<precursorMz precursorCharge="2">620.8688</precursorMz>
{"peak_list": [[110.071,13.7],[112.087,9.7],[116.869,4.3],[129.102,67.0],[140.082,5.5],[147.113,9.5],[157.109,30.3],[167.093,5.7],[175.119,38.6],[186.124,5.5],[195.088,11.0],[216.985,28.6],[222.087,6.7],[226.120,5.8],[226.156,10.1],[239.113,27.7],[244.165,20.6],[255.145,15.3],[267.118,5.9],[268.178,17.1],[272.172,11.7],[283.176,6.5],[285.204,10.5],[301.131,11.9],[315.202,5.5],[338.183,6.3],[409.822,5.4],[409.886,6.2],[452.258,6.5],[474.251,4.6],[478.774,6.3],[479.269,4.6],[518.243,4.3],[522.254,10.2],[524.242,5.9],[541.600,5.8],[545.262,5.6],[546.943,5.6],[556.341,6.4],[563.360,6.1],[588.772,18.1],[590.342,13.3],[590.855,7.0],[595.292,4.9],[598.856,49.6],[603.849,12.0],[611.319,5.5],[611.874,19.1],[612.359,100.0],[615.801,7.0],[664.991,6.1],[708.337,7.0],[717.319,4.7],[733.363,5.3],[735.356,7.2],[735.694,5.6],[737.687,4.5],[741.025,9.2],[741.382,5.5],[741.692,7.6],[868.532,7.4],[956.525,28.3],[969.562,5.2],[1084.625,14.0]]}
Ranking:
#1 RKPMQVKTPR | high, 98%
Molecular formula: C53H97N19O13S; Precursor mass error: -0.3 ppm; Cleavages seen: 5 of 9; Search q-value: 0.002; Protein: E3 ubiquitin-protein ligase MYCBP2 (Mycbp2, Q7TPH6); Taxon: Mus musculus; Residues the ladder does not order: P3-K7
Labelled peaks: 112.09 immonium R-NH3, 157.11 y1-H2O, 175.12 y1, 255.15 y2-NH3, 268.18 b2-NH3, 272.17 y2, 285.20 b2, 478.77 y8++, 611.87 precursor-H2O++, 612.36 precursor-NH3++, 868.53 b7, 956.53 y8, 969.56 b8, 1084.63 y9

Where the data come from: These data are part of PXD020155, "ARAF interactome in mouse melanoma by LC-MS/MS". The analysed material came from Mus musculus. The study asks which proteins bind ARAF in NRAS-mutated mouse melanoma cells. Endogenous ARAF was immunoprecipitated from ARAF-only cells (BRAF and CRAF double knockout, 5 replicates) and from control cells with shRNA knockdown of ARAF (4 replicates). The immune complexes were compared by label-free quantitative LC-MS/MS. Digestion of the proteins employed trypsin. The mass spectrometer used was Q Exactive HF-X, with HCD as the fragmentation method.